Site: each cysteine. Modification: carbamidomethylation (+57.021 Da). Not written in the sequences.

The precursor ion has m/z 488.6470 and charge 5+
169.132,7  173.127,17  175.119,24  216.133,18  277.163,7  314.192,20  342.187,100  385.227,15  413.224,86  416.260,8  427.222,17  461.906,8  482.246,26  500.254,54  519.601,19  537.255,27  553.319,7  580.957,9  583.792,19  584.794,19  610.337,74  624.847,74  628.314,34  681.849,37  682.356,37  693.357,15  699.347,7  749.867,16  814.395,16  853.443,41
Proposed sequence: RNAASQALEDSKSDIGWGHQIR
ID confidence: 0.99
Modifications: none
Elemental formula: C102H163N35O35
Theoretical neutral mass: 2438.2051 Da
Mass error: -2.6 ppm
Intensity explained: 71%
Cleavages seen: 14 of 21
Taxon: Pseudomonas putida
Stretches of unproven order: R1-A3, S11-K12, S13-I15, G16-W17, Q20-I21
Interpreted peaks:
342.187	b3
413.224	b4
610.337	y5
500.254	b5
853.443	y7
628.314	b6
482.246	b5-18
175.119	y1
314.192	a3
584.794	y10^2
216.133	int. SK
427.222	y7^2
814.395	y14^2
749.867	y13^2
385.227	a4
580.957	y15^3
416.260	y3
461.906	y12^3
699.347	b7
553.319	y4
277.163	y4^2

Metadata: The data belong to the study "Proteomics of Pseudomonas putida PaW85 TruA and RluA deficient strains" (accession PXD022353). The sample derives from Pseudomonas putida KT2440. Recorded for this sample: strain: PaW85 (KT2440 isogenic); material: whole cells; genotype: wild type; medium: M9 glucose + casamino acids; time: mid-log phase. Digestion was done with trypsin. Acquisition was done on LTQ Orbitrap XL.